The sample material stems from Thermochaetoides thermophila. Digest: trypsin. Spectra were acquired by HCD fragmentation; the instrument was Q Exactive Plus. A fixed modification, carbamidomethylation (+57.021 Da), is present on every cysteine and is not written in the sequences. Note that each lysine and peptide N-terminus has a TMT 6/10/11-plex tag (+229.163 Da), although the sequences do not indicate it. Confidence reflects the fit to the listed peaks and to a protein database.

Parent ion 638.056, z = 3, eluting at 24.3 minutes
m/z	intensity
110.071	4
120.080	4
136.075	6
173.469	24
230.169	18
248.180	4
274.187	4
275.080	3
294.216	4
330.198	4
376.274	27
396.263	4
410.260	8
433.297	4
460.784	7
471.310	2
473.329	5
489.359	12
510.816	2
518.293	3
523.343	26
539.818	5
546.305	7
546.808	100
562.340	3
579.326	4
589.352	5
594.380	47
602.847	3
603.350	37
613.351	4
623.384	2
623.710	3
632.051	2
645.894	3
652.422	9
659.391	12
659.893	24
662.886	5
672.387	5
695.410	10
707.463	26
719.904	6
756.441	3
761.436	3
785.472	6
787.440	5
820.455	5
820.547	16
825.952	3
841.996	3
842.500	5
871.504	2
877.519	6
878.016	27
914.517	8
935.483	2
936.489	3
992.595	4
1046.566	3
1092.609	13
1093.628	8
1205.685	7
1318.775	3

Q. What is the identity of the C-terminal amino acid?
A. The residue is lysine (K).

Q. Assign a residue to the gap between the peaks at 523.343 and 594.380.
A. Taking the difference yields 71.037, in agreement with alanine (A), residue mass 71.037.

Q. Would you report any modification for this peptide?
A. None.

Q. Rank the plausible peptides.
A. KMTTGDIIAFK
P(correct): 99%

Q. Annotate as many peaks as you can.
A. y1 376.274 | y2 523.343 | y3 594.380 | y4 707.463 | y5 820.547 | y7 992.595 | b1^2+ 294.216 | b3^2+ 410.260 | b4^2+ 460.784 | b6 1092.609 | b6^2+ 546.808 | b7 1205.685 | b7^2+ 603.350 | b8 1318.775 | b8^2+ 659.893 | b9^2+ 695.410 | p-H2O^3+ 632.051 | Imm-F 120.080 | cleaved tag 230.169

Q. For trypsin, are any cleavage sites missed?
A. 1, namely after K1.

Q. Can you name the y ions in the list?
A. y1, y2, y3, y4, y5 and y7.

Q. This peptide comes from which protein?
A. N(6)-L-threonylcarbamoyladenine synthase (CTHT_0059790, G0SEV0, Chaetomium thermophilum), residues 126 to 136.